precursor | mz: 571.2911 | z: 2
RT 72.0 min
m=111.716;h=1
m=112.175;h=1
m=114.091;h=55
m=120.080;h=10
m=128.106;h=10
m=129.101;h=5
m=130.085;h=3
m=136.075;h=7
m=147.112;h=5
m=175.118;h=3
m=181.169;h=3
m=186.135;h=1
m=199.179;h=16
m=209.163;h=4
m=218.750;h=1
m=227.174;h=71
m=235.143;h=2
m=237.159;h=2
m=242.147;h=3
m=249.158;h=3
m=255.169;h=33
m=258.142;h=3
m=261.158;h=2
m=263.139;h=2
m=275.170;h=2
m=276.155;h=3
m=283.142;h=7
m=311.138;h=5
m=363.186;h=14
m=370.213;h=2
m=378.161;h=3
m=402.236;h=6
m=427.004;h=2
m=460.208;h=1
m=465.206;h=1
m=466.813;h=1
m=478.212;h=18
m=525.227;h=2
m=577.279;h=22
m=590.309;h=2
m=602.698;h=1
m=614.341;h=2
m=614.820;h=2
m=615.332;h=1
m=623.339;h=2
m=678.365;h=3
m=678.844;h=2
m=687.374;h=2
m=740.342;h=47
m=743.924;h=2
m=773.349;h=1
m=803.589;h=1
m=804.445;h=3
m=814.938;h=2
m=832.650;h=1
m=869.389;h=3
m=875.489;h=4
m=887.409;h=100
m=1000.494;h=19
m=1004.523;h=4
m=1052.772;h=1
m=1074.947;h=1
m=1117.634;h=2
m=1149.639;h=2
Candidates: {"(+42.01)-VLFYVDSEK": "99%"}
Modified residues: acetylation on the N-terminus
Chemical formula: C54H80N10O17
Precursor error: -2.3 ppm
Matched intensity: 81%
Organism: Homo sapiens
Labelled peaks: 114.091 is a1 | 120.080 is immonium F | 129.101 is y1-H2O | 130.085 is y1-NH3 | 136.075 is immonium Y | 147.112 is y1 | 227.174 is a2 | 235.143 is int. YV-CO | 237.159 is b2-H2O | 255.169 is b2 | 258.142 is y2-H2O | 261.158 is int. LF | 263.139 is int. YV | 276.155 is y2 | 283.142 is int. FY-CO | 311.138 is int. FY | 363.186 is y3 | 378.161 is int. YVD | 402.236 is b3 | 478.212 is y4 | 577.279 is y5 | 740.342 is y6 | 887.409 is y7 | 1000.494 is y8

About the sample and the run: Organism: Homo sapiens. The proteins were cleaved with trypsin. The fragmentation method was HCD.